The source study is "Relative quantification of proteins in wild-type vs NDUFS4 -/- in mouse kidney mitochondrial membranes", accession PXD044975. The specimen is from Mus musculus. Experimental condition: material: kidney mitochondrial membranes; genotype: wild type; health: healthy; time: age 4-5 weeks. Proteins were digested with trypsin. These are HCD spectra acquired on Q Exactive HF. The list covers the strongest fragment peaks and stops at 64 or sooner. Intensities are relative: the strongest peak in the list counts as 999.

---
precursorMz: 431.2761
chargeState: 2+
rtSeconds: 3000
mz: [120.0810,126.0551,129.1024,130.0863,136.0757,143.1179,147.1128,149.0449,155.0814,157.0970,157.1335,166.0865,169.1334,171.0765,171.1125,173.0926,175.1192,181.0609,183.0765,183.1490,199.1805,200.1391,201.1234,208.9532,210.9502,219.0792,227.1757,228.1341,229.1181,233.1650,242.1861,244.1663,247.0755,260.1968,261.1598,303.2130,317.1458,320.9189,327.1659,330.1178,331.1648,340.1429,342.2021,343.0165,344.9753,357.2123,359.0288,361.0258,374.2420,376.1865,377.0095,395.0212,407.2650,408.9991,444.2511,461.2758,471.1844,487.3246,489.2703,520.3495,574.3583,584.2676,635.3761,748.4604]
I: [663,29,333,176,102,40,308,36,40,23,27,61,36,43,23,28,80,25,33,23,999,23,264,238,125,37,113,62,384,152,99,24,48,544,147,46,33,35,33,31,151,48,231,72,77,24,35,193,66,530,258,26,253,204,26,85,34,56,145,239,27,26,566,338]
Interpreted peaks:
* 147.1128 = y1
* 260.1968 = y2
* 520.3495 = y4
* 635.3761 = y5
* 748.4604 = y6
* 227.1757 = b2
* 342.2021 = b3
* 489.2703 = b4
* 129.1024 = y1-H2O
* 130.0863 = y1-NH3
* 242.1861 = y2-H2O
* 199.1805 = a2
* 461.2758 = a4
* 201.1234 = internal LD-CO
* 229.1181 = internal LD
* 233.1650 = internal FL-CO
* 261.1598 = internal FL
* 374.2420 = internal FLI
* 376.1865 = internal LDF
* 120.0810 = F immonium
Proposed peptides:
1. LLDFLIK (confidence 70%)
2. LLDLFLK (confidence 15%)
Observed mass: 860.538 Da